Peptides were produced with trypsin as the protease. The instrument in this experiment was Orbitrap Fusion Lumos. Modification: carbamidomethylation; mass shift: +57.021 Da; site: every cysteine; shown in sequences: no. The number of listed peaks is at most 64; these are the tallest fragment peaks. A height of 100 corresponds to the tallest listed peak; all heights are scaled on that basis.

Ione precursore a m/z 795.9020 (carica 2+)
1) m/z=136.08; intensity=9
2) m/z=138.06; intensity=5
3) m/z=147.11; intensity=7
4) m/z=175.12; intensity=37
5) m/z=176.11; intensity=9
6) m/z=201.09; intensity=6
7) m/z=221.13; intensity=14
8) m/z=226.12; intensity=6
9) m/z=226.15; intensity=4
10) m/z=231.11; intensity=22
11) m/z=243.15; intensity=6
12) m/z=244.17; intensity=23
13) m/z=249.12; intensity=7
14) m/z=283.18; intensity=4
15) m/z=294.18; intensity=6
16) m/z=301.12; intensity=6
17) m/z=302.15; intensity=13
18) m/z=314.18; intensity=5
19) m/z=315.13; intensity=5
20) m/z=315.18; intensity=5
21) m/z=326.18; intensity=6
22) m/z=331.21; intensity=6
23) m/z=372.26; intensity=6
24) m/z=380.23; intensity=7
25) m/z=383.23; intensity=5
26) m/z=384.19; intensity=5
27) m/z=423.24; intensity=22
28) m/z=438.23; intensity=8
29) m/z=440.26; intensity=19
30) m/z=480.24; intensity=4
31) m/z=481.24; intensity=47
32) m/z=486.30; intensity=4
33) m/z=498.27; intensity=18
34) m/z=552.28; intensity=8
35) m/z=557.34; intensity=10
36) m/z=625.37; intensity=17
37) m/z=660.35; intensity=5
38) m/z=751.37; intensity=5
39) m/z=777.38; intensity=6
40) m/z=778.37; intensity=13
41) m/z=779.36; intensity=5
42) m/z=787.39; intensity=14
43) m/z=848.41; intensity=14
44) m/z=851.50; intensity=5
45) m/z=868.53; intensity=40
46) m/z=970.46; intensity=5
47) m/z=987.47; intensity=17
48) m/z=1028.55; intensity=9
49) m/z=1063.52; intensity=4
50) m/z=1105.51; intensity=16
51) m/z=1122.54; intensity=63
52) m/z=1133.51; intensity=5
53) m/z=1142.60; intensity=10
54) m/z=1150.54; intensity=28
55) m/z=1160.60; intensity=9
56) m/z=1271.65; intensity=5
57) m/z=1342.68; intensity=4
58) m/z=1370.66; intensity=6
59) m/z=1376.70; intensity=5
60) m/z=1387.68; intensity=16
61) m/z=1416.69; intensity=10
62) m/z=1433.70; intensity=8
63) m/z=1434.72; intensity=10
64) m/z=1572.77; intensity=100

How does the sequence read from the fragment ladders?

The neutral mass is 1589.789 Da for the 2+ precursor at m/z 795.9020.

y series (read from the C-terminus; start 19.018, water plus a proton):
y1 147.11: +128.09 = K
y2 244.17: +97.06 = P
y3 372.26: +128.09 = K
y4 486.30: +114.04 = N
y5 557.34: +71.04 = A
y? 868.53: +311.19 = unidentified residues
y? 1028.55: +160.02 = C(+57.02)
y? 1142.60: +114.05 = N
y? 1271.65: +129.05 = E
y? 1342.68: +71.03 = A
Last y -> MH+ (whole peptide): 248.12 = possibly F + T (order not shown)

Here is the b series, read from the N-terminus and starting from a proton (1.007):
b2 249.12: +248.11 = possibly F + T (order not shown)
b? 1105.51: +856.39 = unidentified residues

These singly charged ions give only part of the sequence: (248.11 Da)AENC(311.19 Da)ANKPK.

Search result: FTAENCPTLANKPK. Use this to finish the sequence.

FT weighs 248.116, for the gap of 248.11.
PTL weighs 311.185, for the gap of 311.19.
Whole peptide: calculated 1589.787 Da, measured 1589.789.

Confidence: 99%
Peak labels: 147.11: y1 | 244.17: y2 | 372.26: y3 | 486.30: y4 | 557.34: y5 | 868.53: y8 | 1028.55: y9 | 1142.60: y10 | 1271.65: y11 | 1342.68: y12 | 249.12: b2 | 1105.51: b10 | 226.15: y2-H2O | 851.50: y8-NH3 | 231.11: b2-H2O | 302.15: b3-H2O | 221.13: a2 | 787.39: precursor-NH3^2 | 314.18: int(ANK) | 315.13: int(AEN) | 383.23: int(PTLA) | 625.37: int(PTLANK)